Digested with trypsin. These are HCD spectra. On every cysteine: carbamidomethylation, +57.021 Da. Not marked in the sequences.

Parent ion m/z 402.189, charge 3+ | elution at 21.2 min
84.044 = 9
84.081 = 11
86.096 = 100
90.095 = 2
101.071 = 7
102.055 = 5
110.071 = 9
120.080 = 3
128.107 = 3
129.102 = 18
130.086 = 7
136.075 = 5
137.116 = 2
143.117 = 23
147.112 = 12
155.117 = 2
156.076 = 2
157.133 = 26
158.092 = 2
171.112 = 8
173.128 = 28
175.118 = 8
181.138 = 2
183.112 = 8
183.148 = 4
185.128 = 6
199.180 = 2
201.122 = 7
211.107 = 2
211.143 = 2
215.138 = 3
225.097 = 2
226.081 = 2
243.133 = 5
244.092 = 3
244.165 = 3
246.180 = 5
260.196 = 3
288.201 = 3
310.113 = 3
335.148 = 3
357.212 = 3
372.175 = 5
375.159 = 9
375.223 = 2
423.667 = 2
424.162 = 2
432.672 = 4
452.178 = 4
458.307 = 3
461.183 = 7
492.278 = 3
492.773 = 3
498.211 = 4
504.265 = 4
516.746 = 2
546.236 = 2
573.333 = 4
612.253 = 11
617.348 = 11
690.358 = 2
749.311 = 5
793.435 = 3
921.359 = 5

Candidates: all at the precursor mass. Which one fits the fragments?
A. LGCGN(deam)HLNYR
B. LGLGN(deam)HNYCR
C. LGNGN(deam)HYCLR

Answer: B (LGLGN(deam)HNYCR).

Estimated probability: 0.99
Annotation: 175.118 is y1, 335.148 is y2, 498.211 is y3, 612.253 is y4, 749.311 is y5, 375.159 is y5^2, 432.672 is y6^2, 921.359 is y7, 461.183 is y7^2, 546.236 is y9^2, 171.112 is b2, 158.092 is y1-NH3, 424.162 is y6-NH3^2, 143.117 is a2, 310.113 is internal-GN(deam)H, 86.096 is immonium L/I, 110.071 is immonium H, 136.075 is immonium Y